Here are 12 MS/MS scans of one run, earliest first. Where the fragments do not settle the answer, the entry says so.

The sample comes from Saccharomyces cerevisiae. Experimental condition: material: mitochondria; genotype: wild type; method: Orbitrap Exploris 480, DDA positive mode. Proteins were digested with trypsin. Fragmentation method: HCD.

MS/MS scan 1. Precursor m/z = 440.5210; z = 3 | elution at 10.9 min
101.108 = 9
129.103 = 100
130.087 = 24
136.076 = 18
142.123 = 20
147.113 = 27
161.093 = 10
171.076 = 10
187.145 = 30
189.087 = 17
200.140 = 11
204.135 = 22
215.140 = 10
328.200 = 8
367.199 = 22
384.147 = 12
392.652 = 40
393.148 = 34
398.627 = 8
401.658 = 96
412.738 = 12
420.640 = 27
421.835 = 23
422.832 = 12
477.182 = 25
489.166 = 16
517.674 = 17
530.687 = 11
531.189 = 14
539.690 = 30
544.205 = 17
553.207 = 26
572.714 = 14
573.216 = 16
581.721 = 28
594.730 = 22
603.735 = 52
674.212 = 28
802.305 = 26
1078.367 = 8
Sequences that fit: unidentified

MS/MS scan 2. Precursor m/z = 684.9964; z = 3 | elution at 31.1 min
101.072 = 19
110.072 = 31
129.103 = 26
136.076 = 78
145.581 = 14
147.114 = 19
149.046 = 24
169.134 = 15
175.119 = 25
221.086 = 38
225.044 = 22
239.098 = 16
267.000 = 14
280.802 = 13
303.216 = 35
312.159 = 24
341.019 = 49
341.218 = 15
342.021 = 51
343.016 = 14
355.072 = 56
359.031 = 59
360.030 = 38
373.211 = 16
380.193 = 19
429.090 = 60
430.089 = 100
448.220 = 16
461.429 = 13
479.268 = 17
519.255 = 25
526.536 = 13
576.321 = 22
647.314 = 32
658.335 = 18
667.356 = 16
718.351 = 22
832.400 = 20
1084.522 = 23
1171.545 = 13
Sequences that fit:
#1 IATSQEAIDQYNAQATGDR via the M+1 peak, fairly high, 90%
Share of listed intensity explained: 22%
Peak labels:
- Q immonium, 101.07
- Y immonium, 136.08
- y1, 175.12
- b4, 373.21
- y4, 448.22
- y5, 519.26
- y6, 647.31
- y7, 718.35
- y8, 832.40

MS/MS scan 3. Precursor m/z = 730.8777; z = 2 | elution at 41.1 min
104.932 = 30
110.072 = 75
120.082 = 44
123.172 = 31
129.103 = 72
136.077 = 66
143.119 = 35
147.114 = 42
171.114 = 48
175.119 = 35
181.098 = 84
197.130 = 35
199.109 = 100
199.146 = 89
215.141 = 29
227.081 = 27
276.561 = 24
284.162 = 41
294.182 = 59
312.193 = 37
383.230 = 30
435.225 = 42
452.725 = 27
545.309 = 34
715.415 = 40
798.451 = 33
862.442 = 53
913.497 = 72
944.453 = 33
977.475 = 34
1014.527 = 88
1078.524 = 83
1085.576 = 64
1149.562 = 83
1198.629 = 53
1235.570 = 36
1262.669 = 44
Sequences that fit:
#1 PTLATDM[Oxidation]GLLQER, high, 99%
Mass error: +4.6 ppm
Share of listed intensity explained: 45%
Peptide ends: one end was not made by the enzyme
Peak labels:
- a2, 171.11
- y1, 175.12
- b2-H2O, 181.10
- b2, 199.11
- b3-H2O, 294.18
- b3, 312.19
- b4, 383.23
- y4, 545.31
- y6, 715.42
- y7-CH4SO, 798.45
- y7, 862.44
- y8, 977.48
- y9-CH4SO, 1014.53
- y9, 1078.52
- y10, 1149.56

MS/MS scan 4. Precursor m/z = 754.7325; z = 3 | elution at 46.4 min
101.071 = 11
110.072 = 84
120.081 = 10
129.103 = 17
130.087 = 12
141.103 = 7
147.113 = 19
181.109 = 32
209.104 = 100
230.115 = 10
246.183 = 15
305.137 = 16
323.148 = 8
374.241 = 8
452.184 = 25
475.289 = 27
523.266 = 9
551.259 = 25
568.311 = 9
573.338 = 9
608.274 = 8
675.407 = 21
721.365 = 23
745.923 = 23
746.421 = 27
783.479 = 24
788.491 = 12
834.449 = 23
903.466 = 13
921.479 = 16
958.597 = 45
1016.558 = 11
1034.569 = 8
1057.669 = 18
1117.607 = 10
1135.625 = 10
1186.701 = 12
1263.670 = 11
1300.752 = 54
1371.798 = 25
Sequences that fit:
#1 APYGGELVVSAFSGSHQDAIKK via the M+1 peak, low, 55%
#2 TGANQFNNKSRAKPMEIVEK, very low, 10%
Peak labels, assuming the first:
- Q immonium, 101.07
- H immonium, 110.07
- F immonium, 120.08
- y1-H2O, 129.10
- y1-NH3, 130.09
- a2, 141.10
- y1, 147.11

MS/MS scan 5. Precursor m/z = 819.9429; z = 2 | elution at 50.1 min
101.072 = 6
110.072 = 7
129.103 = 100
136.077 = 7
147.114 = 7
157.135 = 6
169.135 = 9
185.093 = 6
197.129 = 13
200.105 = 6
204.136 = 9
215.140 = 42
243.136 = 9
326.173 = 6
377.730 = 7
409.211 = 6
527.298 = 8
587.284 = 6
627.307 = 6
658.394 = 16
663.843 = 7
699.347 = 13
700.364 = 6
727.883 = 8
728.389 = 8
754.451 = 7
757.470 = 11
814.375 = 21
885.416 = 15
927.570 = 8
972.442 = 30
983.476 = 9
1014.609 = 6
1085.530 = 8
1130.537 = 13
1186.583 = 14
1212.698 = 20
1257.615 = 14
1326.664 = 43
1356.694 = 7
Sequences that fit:
#1 ALKPVFQDLYESTK, fairly high, 90%
Mass error: +2.9 ppm
Share of listed intensity explained: 40%
Peptide ends: one end was not made by the enzyme
Peak labels:
- Q immonium, 101.07
- y1-H2O, 129.10
- Y immonium, 136.08
- y1, 147.11
- a2, 157.14
- y5, 627.31
- y11²⁺, 663.84
- y12²⁺, 727.88
- y12²⁺ M+1, 728.39
- y8, 983.48
- y9, 1130.54
- y11, 1326.66

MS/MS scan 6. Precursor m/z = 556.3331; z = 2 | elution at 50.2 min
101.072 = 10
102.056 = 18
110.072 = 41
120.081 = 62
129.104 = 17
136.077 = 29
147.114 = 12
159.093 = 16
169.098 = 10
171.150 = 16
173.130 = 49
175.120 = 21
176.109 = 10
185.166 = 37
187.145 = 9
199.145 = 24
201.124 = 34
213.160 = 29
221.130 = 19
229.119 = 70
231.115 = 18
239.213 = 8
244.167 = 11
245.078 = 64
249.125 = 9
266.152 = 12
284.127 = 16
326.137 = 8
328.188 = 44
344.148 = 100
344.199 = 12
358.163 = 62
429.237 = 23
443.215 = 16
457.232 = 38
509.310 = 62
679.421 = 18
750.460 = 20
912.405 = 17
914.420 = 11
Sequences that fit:
#1 FTLAGIPPAPK, high, 99%
Mass error: +7.1 ppm
Share of listed intensity explained: 25%
Peptide ends: one end was not made by the enzyme
Peak labels:
- F immonium, 120.08
- y1-H2O, 129.10
- y1, 147.11
- a2, 221.13
- b2-H2O, 231.12
- y2, 244.17
- b2, 249.13
- int(PPA), 266.15
- b3-H2O, 344.20
- y5, 509.31
- y7, 679.42
- y8, 750.46

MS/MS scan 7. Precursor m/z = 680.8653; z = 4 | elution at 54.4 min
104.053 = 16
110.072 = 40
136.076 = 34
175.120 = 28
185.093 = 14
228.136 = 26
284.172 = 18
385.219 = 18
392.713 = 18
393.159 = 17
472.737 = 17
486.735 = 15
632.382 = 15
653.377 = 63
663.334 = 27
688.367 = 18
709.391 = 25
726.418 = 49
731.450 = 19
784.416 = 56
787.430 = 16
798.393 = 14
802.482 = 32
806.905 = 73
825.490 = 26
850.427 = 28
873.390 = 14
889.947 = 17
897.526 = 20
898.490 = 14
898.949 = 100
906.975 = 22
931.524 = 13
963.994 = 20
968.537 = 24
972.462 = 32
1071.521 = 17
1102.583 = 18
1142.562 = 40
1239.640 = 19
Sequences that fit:
#1 TFFQRLNMNDREVVALMGAHALGK via the M+2 peak, low, 50%
Peak labels:
- M immonium, 104.05
- H immonium, 110.07
- int(REV), 385.22
- y8²⁺, 392.71
- y7, 653.38
- b5-NH3, 663.33
- y14²⁺, 726.42
- y8, 784.42
- y10, 968.54

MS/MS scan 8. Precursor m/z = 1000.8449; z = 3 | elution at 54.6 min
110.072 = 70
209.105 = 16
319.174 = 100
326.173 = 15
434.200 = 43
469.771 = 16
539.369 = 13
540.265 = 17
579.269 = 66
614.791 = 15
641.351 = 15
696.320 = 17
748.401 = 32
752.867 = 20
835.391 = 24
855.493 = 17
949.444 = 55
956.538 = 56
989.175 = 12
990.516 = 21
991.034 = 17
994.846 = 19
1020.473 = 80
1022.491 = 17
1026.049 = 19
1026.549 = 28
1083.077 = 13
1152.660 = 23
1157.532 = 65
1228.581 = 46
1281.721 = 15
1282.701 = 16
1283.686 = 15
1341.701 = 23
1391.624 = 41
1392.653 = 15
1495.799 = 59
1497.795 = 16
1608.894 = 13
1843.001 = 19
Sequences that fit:
#1 RLGVIAMNTPVEVDIYAHANSTNVN[Deamidated]GSR via the M+1 peak, fairly high, 90%
Share of listed intensity explained: 90%
Peak labels:
- H immonium, 110.07
- int(AH), 209.11
- y3, 319.17
- int(PVE), 326.17
- y4, 434.20
- b9-H2O²⁺, 469.77
- b5, 539.37
- int(PVEVD), 540.27
- y11²⁺, 579.27
- y12²⁺, 614.79
- b12²⁺, 641.35
- y13²⁺, 696.32
- b14²⁺, 748.40
- y14²⁺, 752.87
- y8, 835.39
- b8, 855.49
- y9, 949.44
- b9, 956.54
- b18²⁺, 990.52
- precursor-NH3³⁺, 994.85
- y10, 1020.47
- y19²⁺, 1022.49
- b19²⁺, 1026.05
- b19²⁺ M+1, 1026.55
- b20²⁺, 1083.08
- b11, 1152.66
- y11, 1157.53
- y12, 1228.58
- b12, 1281.72
- y13, 1391.62
- b14, 1495.80
- b15, 1608.89
- b17, 1843.00

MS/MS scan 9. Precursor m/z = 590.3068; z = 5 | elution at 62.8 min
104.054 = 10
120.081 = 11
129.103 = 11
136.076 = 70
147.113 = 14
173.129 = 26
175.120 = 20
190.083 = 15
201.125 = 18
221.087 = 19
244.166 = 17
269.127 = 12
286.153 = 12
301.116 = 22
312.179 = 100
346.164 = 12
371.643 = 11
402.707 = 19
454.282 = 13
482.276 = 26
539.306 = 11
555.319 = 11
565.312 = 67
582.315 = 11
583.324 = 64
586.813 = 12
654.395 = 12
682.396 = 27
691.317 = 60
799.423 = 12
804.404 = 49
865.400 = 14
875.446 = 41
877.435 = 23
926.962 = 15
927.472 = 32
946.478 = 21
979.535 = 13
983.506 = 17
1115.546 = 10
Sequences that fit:
#1 ERPVTVN[Deamidated]GQIVSRPMMYLALTYDHR, medium, 80%
#2 ERPVTVNGQ[Deamidated]IVSRPMMYLALTYDHR, very low, 5%
Peak labels, assuming the first:
- M immonium, 104.05
- Y immonium, 136.08
- int(VT-CO), 173.13
- y1, 175.12
- int(VT), 201.13
- b2-NH3, 269.13
- b2, 286.15
- int(N[Deamidated]GQ), 301.12
- y2, 312.18
- y5²⁺, 346.16
- y6²⁺, 402.71
- a4, 454.28
- b4, 482.28
- b5-H2O, 565.31
- b5, 583.32
- a6, 654.40
- b6, 682.40
- y5, 691.32
- y6, 804.40
- y7, 875.45
- y14²⁺, 877.44
- y15²⁺, 926.96
- y15²⁺ M+1, 927.47
- y16²⁺, 983.51

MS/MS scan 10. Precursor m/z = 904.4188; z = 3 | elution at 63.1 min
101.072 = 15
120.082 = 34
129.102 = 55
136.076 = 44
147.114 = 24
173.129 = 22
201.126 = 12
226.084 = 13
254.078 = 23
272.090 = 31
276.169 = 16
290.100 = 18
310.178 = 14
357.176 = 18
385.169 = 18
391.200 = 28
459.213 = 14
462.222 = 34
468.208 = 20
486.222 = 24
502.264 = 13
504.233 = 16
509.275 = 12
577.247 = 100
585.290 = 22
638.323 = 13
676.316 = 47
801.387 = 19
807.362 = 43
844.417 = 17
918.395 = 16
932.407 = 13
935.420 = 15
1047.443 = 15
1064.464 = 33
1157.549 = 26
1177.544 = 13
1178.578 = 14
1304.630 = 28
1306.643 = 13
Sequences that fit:
#1 DSSITVAGSSGLSENEIEQMVN[Deamidated]DAEK, fairly high, 90%
Mass error: +8.1 ppm
Share of listed intensity explained: 63%
Peak labels:
- Q immonium, 101.07
- y1-H2O, 129.10
- y1, 147.11
- int(SI-CO), 173.13
- int(SI), 201.13
- b3-H2O, 272.09
- b3, 290.10
- b4-H2O, 385.17
- y8-H2O²⁺, 459.21
- y4, 462.22
- y8²⁺, 468.21
- b5-H2O, 486.22
- b5, 504.23
- y5, 577.25
- b6-H2O, 585.29
- y6, 676.32
- y7, 807.36
- y8-NH3, 918.40
- y8, 935.42
- y9-NH3, 1047.44
- y9, 1064.46
- y10, 1177.54

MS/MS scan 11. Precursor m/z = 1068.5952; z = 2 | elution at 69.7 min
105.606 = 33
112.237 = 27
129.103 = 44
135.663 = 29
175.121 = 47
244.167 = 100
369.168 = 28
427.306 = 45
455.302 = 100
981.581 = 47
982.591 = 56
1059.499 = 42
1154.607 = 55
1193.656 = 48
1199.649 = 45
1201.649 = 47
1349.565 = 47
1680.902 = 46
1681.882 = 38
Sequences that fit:
#1 KLNVPGFWPDPATLNQIPK via the M+1 peak, low, 60%
Peak labels:
- y1-H2O, 129.10
- y2, 244.17
- a4, 427.31
- b4, 455.30
- y9, 981.58
- y9 M+1, 982.59
- b10, 1154.61
- y11, 1193.66
- y15, 1680.90

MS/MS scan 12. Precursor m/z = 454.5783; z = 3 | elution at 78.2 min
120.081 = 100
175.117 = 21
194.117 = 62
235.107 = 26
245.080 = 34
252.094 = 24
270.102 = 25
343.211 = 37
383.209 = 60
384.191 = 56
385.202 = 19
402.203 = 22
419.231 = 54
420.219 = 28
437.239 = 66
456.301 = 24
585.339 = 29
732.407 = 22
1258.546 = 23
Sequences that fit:
#1 DELASIFELPAR via the M+1 peak, high, 99%
Share of listed intensity explained: 44%
Peak labels:
- F immonium, 120.08
- y1, 175.12
- b2, 245.08
- y3, 343.21
- int(ASIF), 419.23
- y4, 456.30
- y5, 585.34
- y6, 732.41